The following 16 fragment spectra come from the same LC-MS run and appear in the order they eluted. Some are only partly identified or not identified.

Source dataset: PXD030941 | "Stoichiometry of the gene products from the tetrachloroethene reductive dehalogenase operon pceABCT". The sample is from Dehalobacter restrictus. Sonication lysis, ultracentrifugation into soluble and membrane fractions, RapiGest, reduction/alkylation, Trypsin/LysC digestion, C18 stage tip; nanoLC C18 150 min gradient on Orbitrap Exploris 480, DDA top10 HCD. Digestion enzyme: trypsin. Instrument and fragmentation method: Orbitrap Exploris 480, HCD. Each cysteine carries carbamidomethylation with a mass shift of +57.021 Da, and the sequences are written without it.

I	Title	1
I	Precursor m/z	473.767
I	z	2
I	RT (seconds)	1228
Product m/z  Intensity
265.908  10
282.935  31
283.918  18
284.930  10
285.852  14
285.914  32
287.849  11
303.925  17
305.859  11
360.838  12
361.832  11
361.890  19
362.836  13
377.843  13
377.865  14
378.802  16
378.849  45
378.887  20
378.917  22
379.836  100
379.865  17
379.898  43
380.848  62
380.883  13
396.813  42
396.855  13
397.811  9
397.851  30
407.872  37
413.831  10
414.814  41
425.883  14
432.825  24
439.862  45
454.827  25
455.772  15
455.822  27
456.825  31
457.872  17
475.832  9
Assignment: unknown

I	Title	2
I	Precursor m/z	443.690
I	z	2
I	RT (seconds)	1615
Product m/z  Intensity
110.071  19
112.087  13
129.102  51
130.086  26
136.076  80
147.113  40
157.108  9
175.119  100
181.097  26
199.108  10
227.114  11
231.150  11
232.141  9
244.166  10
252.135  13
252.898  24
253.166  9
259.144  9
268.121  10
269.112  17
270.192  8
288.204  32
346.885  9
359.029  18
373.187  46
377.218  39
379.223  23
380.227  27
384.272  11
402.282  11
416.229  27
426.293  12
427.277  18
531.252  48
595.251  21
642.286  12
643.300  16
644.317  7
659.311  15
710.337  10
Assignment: YQGM(ox)TDR - 25%
Peak assignments: 175.119 is y1; 136.076 is imm Y; 531.252 is y5-CH4SO; 373.187 is y3-H2O; 595.251 is y5; 659.311 is y6-CH4SO; 112.087 is imm R-NH3; 157.108 is y1-H2O

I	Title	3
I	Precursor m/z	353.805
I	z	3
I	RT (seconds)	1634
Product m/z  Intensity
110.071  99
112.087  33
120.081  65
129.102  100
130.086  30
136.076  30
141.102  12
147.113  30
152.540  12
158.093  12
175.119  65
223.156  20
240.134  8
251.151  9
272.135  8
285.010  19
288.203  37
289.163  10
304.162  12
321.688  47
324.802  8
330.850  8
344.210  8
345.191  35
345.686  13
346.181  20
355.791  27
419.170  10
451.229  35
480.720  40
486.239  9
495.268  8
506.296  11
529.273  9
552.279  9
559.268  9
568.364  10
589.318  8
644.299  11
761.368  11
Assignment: no confident match

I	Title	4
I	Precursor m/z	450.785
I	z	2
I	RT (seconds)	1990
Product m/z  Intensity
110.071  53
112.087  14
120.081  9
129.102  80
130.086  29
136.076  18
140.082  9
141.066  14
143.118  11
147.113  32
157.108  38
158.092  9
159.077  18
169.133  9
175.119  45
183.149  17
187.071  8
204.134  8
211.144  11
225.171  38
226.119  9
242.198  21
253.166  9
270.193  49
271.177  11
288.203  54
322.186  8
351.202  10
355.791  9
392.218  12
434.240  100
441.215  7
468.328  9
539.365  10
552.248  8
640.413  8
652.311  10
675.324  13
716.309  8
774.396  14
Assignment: RIVVATNK - 85%
Chemical formula: C39H73N13O11; Theoretical neutral mass: 899.5553 Da; Matched intensity: 31%; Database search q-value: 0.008; Species: Dehalobacter restrictus
Peak assignments: 129.102 is y1-H2O; 270.193 is b2; 147.113 is y1; 130.086 is y1-NH3; 242.198 is a2; 112.087 is imm R-NH3; 539.365 is b5; 253.166 is b2-NH3; 468.328 is b4; 640.413 is b6

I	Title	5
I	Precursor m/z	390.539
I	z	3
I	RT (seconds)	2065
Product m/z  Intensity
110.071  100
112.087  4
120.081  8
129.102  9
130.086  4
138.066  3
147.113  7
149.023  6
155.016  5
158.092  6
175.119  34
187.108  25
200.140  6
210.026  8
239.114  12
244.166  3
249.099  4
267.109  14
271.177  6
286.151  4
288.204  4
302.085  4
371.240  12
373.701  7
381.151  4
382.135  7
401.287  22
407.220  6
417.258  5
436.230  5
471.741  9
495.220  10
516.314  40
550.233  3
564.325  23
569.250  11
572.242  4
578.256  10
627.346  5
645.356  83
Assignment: NIENGRDPVR - 80%
Peak assignments: 175.119 is y1; 371.240 is y3; 471.741 is y8(2+); 407.220 is y7(2+); 158.092 is y1-NH3; 200.140 is a2; 112.087 is imm R-NH3

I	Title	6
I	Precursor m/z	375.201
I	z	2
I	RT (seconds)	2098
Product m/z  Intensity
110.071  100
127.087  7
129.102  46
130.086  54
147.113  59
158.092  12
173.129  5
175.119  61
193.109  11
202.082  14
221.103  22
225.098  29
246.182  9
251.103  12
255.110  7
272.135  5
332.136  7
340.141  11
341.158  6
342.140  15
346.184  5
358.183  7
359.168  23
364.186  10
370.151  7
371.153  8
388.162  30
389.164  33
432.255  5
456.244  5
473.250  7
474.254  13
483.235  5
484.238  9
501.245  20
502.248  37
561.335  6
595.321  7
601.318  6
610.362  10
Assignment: GPYVSAR - 60%
Peak assignments: 175.119 is y1; 158.092 is y1-NH3; 127.087 is a2; 595.321 is y5; 432.255 is y4

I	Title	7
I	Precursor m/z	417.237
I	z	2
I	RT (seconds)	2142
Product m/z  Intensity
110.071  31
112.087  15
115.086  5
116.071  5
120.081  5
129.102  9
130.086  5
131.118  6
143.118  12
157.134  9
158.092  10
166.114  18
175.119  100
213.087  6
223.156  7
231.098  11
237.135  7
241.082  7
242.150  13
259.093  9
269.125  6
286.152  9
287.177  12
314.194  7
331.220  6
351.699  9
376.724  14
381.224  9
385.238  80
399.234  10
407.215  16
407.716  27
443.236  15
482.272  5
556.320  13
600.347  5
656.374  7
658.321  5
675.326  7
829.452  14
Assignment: unknown

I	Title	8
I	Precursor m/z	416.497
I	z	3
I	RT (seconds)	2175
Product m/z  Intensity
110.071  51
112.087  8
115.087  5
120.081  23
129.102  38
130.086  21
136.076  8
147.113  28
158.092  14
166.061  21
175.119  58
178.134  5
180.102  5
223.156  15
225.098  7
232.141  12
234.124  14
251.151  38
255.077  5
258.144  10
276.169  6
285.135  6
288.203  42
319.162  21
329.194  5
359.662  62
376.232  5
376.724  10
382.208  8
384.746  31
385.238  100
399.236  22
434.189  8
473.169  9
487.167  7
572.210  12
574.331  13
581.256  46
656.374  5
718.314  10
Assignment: none found

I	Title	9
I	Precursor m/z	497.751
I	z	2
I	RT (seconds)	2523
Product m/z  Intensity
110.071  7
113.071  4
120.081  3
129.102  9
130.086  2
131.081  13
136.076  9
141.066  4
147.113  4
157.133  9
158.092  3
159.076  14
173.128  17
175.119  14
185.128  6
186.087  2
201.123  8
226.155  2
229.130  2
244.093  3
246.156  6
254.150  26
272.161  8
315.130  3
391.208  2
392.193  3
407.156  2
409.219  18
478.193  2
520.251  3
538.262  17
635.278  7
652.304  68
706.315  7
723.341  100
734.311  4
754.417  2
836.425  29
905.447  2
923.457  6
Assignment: unassigned

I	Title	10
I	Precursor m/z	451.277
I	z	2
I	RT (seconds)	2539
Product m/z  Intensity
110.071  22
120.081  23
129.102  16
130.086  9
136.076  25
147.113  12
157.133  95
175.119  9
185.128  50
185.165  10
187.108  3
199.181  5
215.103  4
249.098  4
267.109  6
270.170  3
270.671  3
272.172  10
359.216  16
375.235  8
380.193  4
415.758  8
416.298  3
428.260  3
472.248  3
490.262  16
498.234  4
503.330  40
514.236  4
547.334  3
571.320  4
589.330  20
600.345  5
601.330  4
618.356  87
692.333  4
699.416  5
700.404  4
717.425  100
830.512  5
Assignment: ALVDSIRK - 98%
Chemical formula: C39H72N12O12; Theoretical neutral mass: 900.5393 Da; Matched intensity: 71%; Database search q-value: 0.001; Species: Dehalobacter restrictus
Peak assignments: 717.425 is y6; 157.133 is a2; 618.356 is y5; 185.128 is b2; 503.330 is y4; 129.102 is y1-H2O; 359.216 is y6(2+); 147.113 is y1; 130.086 is y1-NH3; 415.758 is y7(2+); 699.416 is y6-H2O; 600.345 is y5-H2O; 830.512 is y7; 601.330 is y5-NH3; 215.103 is internal-VD; 700.404 is y6-NH3; 472.248 is internal-DSIR; 416.298 is y3; 187.108 is internal-VD-CO

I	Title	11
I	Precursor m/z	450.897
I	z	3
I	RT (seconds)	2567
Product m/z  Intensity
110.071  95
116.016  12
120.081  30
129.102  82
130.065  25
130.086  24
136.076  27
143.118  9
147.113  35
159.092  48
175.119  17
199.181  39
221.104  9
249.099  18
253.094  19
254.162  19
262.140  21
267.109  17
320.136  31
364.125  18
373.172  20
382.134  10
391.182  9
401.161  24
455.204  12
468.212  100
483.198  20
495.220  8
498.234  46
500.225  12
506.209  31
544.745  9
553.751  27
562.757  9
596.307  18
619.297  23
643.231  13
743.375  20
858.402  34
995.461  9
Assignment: not identified

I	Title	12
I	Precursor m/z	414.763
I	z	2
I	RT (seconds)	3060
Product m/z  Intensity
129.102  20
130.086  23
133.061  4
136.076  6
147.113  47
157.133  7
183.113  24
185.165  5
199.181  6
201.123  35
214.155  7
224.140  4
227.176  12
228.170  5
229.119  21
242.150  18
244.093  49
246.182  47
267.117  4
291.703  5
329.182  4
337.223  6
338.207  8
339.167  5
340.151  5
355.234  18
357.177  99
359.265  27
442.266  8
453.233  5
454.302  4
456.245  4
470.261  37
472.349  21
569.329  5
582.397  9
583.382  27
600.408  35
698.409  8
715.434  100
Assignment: LDQLIVK - 95%
Chemical formula: C38H69N9O11; Theoretical neutral mass: 827.5117 Da; Matched intensity: 88%; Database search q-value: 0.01
Peak assignments: 715.434 is y6; 357.177 is b3; 244.093 is internal-DQ; 246.182 is y2; 147.113 is y1; 470.261 is b4; 600.408 is y5; 201.123 is a2; 583.382 is y5-NH3; 359.265 is y3; 130.086 is y1-NH3; 229.119 is b2; 472.349 is y4; 129.102 is y1-H2O; 355.234 is internal-QLI; 242.150 is internal-QL; 227.176 is internal-LI; 442.266 is a4; 698.409 is y6-NH3; 214.155 is internal-QL-CO; 199.181 is internal-LI-CO; 340.151 is b3-NH3; 339.167 is b3-H2O; 453.233 is b4-NH3; 228.170 is y2-H2O; 329.182 is a3; 454.302 is internal-QLIV

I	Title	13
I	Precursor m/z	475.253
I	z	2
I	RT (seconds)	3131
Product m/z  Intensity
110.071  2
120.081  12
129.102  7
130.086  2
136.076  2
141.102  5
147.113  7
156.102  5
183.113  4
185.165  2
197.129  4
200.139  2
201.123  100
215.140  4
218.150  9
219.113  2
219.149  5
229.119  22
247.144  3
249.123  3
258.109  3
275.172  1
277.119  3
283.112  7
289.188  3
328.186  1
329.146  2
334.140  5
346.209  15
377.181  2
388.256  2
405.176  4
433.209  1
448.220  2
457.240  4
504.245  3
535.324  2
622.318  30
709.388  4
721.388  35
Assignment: DIVFEGAAK - 95%
Chemical formula: C43H68N10O14; Theoretical neutral mass: 948.4916 Da; Matched intensity: 85%; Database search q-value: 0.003; Species: Dehalobacter restrictus
Peak assignments: 201.123 is a2; 721.388 is y7; 622.318 is y6; 229.119 is b2; 346.209 is y4; 120.081 is imm F; 218.150 is y2; 129.102 is y1-H2O; 147.113 is y1; 334.140 is internal-FEG; 219.149 is internal-VF-CO; 405.176 is internal-FEGA; 457.240 is b4-H2O; 247.144 is internal-VF; 289.188 is y3; 249.123 is internal-FE-CO; 258.109 is internal-EGA; 277.119 is internal-FE; 130.086 is y1-NH3; 200.139 is y2-H2O; 329.146 is internal-EGAA; 328.186 is b3; 433.209 is internal-VFEG

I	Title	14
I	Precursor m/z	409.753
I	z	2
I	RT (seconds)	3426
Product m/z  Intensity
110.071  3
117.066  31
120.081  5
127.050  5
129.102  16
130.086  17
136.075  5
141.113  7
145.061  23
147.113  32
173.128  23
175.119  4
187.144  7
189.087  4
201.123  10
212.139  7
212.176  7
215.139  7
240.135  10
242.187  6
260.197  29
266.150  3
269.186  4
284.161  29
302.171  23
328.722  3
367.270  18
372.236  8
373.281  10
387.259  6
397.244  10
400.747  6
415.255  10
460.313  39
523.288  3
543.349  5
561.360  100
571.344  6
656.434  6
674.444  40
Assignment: GSLTSLLK - 99%
Chemical formula: C36H67N9O12; Theoretical neutral mass: 817.4909 Da; Matched intensity: 85%; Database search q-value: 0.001; Species: Dehalobacter restrictus
Peak assignments: 561.360 is y5; 674.444 is y6; 460.313 is y4; 147.113 is y1; 117.066 is a2; 284.161 is internal-SLT-H2O; 260.197 is y2; 145.061 is b2; 302.171 is internal-SLT; 173.128 is internal-SL-CO; 130.086 is y1-NH3; 129.102 is y1-H2O; 240.135 is b3-H2O; 201.123 is internal-SL; 373.281 is y3; 415.255 is internal-LTSL; 372.236 is y7-H2O(2+); 187.144 is internal-LT-CO; 215.139 is internal-LT; 656.434 is y6-H2O; 400.747 is precursor-H2O(2+); 242.187 is y2-H2O; 127.050 is b2-H2O; 543.349 is y5-H2O; 189.087 is internal-TS; 328.722 is y6-H2O(2+)

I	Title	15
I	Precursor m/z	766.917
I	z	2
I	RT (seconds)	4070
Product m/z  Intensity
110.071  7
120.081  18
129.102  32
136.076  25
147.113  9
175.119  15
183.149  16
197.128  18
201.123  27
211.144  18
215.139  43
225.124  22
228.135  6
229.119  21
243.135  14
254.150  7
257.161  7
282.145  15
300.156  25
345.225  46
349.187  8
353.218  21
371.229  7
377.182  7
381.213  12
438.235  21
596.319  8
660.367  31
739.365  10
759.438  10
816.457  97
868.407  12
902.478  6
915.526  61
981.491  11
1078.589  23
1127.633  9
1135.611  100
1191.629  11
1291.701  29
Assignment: DILPLIEGSTVM(ox)TK - 90%
Chemical formula: C67H117N15O23S; Theoretical neutral mass: 1531.8167 Da; Matched intensity: 18%; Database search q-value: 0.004; Species: Dehalobacter restrictus
Peak assignments: 129.102 is y1-H2O; 201.123 is a2; 229.119 is b2; 868.407 is y8; 981.491 is y9; 1191.629 is y11; 739.365 is y7; 147.113 is y1; 1127.633 is y11-CH4SO; 596.319 is y11(2+); 377.182 is y3-H2O

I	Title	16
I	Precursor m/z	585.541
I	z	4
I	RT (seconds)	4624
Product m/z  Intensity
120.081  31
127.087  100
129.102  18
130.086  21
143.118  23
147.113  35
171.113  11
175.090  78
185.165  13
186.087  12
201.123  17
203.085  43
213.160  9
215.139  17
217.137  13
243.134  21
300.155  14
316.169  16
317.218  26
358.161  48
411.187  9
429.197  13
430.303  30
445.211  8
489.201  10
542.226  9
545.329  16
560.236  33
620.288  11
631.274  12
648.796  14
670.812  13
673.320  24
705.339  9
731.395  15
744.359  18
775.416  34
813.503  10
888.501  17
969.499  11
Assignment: no peptide assigned